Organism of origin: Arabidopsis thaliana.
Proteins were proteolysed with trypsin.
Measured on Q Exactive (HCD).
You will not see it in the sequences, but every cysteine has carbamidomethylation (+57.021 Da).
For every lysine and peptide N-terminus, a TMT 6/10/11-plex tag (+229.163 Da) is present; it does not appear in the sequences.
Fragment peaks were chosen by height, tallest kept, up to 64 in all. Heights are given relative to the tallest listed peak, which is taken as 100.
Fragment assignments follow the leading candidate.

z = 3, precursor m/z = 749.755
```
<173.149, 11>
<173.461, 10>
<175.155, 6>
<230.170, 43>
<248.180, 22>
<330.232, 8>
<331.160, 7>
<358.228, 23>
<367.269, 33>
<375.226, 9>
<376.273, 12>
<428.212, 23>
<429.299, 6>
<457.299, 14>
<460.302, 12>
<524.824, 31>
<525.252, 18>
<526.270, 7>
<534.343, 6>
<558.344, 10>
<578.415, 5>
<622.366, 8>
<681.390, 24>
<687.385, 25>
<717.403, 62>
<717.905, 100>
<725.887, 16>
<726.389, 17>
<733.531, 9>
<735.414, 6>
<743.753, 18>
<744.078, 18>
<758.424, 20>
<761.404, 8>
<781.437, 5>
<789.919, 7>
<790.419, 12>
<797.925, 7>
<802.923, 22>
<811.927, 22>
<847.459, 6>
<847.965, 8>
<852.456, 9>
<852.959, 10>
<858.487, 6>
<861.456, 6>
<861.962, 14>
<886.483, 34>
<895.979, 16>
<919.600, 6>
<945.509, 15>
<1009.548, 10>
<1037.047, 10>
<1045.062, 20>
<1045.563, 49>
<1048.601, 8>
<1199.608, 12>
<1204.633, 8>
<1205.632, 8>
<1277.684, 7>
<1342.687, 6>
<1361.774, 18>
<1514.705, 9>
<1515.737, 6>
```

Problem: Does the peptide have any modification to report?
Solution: Negative.

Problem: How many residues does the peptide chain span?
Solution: Length: 14 residues.

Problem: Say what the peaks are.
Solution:
* 376.273 = y1 +K
* 733.531 = y2 +K
* 367.269 = y2 2+
* 919.600 = y4 +AD
* 460.302 = y4 2+
* 524.824 = y5 2+ +E
* 1361.774 = y8 +PTD
* 681.390 = y8 2+
* 895.979 = y12 2+
* 945.509 = y13 2+ +V
* 358.228 = b1 +Q
* 457.299 = b2 +V
* 558.344 = b3 +T
* 687.385 = b4 +E
* 758.424 = b5 +A
* 886.483 = b6 +Q
* 1199.608 = b9 +PTD
* 1514.705 = b12 +EAD
* 330.232 = a1
* 429.299 = a2
* 858.487 = a6
* 743.753 = prec-H2O 3+
* 744.078 = prec-NH3 3+
* 230.170 = tag ion

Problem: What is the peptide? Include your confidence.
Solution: QVTEAQPTDEADKK, probability 99%

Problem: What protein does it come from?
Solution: Pyruvate, phosphate dikinase regulatory protein 2 (RP2, Q9MAC9), residues 62 to 75; number of other genes with the same peptide: 2.

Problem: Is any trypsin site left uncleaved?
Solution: The number of missed sites is 1: after K13.

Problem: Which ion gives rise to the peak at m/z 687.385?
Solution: Ion b4 is the peak at m/z 687.385: the first 4 residues (QVTE), charge 1+.

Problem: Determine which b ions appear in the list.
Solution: b1, b2, b3, b4, b5, b6, b9 and b12.